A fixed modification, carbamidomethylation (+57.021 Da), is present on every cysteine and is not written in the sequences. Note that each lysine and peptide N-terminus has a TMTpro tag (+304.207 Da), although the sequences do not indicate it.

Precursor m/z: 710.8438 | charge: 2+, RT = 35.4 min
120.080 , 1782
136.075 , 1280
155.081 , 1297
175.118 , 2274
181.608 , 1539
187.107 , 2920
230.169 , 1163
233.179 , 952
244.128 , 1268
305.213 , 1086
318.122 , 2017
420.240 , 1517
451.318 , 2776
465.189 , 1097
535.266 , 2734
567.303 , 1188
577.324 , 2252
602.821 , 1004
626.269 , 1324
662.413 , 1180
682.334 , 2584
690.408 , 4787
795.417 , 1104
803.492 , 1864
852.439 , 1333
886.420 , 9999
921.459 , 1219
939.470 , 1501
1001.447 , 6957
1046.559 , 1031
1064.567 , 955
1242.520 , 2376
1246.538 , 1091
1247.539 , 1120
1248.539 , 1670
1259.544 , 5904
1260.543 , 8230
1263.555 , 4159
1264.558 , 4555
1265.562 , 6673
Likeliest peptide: DDFLGSFCR
How sure: 99%
PTMs: only the fixed ones
Elemental formula: C56[13C]7H94N14[15N]2O19S
Calculated mass: 1419.6777 Da
Bond coverage: 7 of 8
Protein match: Sphingomyelin phosphodiesterase 4 (SMPD4, Q9NXE4)
Location: 769-777
Organism: Homo sapiens
Stretches of unproven order: F7-C8
Fragment assignments:
- 120.080: imm. F
- 175.118: y1+
- 305.213: whole tag
- 318.122: y2-NH3+
- 420.240: b1+
- 465.189: y3-NH3+
- 535.266: b2+
- 626.269: y5+
- 682.334: b3+
- 795.417: b4+
- 852.439: b5+
- 886.420: y7+
- 921.459: b6-H2O+
- 939.470: b6+
- 1001.447: y8+

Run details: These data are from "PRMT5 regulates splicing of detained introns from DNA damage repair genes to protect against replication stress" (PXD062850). organism=Homo sapiens. Experimental condition: material: Merkel cell carcinoma cells. The protease here was trypsin. MS instrument: Orbitrap Eclipse | fragmentation: HCD.